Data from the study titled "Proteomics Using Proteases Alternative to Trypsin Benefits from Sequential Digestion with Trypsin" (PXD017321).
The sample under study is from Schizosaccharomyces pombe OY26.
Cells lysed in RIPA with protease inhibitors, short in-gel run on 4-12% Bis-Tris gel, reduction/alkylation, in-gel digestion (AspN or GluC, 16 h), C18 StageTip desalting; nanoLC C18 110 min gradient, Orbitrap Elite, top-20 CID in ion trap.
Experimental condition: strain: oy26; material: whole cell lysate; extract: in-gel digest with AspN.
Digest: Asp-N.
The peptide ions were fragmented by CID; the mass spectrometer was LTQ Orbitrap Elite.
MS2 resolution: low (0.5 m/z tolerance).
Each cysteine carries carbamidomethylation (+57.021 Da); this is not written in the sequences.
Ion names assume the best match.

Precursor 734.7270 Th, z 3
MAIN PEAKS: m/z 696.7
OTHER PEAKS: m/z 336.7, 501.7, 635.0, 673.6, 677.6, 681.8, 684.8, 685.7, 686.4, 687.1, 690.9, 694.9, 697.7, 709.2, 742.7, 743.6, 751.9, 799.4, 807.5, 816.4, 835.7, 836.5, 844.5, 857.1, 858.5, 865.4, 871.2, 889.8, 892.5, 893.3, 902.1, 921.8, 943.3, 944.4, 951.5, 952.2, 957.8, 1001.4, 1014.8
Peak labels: 858.5 -> y7; 694.9 -> y11^2+; 865.4 -> y14^2+ +VEI; 951.5 -> y16^2+ +TA; 696.7 -> y18^3+ +GQ; 1014.8 -> b18^2+; 892.5 -> y15-NH3^2+ or y15-H2O^2+
Best match: DGQTAVEIRVFQGERELVR
Confidence in the match: high, 90%
Next best: none close
Molecular formula: C94H156N30O31
Monoisotopic mass: 2201.1553 Da
Matched intensity: 48%
Bond coverage: 6 of 18
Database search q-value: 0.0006
Taxon: Schizosaccharomyces pombe